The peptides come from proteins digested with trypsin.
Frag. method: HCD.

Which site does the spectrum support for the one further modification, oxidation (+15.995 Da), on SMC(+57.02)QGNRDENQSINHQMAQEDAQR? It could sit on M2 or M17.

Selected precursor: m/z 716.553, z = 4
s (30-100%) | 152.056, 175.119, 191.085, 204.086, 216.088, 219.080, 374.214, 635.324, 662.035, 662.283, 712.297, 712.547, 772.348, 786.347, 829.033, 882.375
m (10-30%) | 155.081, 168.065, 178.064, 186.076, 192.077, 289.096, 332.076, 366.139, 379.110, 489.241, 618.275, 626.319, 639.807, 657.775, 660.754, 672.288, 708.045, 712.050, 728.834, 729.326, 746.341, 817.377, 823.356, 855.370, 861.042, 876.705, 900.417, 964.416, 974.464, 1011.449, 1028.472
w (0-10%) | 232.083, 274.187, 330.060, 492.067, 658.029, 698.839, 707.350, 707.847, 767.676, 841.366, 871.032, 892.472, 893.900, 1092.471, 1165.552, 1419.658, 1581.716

Site = M17; peptide = SMC(+57.02)QGNRDENQSINHQM(+15.99)AQEDAQR. Checked against y20^3 at 786.347, y21^3 at 829.033 and y22^3 at 882.375: M17 fits, no fit for M2.

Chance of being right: 99%
Interpreted peaks: 175.119 [y1], 191.085 [a2], 219.080 [b2], 289.096 [int(C(+57.02)Q)], 374.214 [y3], 379.110 [b3], 489.241 [y4], 660.754 [b11^2], 662.035 [y22^4], 662.283 [y22^4+i], 672.288 [y11^2], 712.050 [p-H2O^4], 712.297 [p-NH3^4], 712.547 [p-NH3^4+i], 728.834 [y12^2], 729.326 [y18^3], 746.341 [y6], 772.348 [y13^2], 786.347 [y20^3], 817.377 [y7], 829.033 [y21^3], 882.375 [y22^3], 900.417 [y8-CH4SO], 964.416 [y8], 1028.472 [y9-CH4SO], 1092.471 [y9]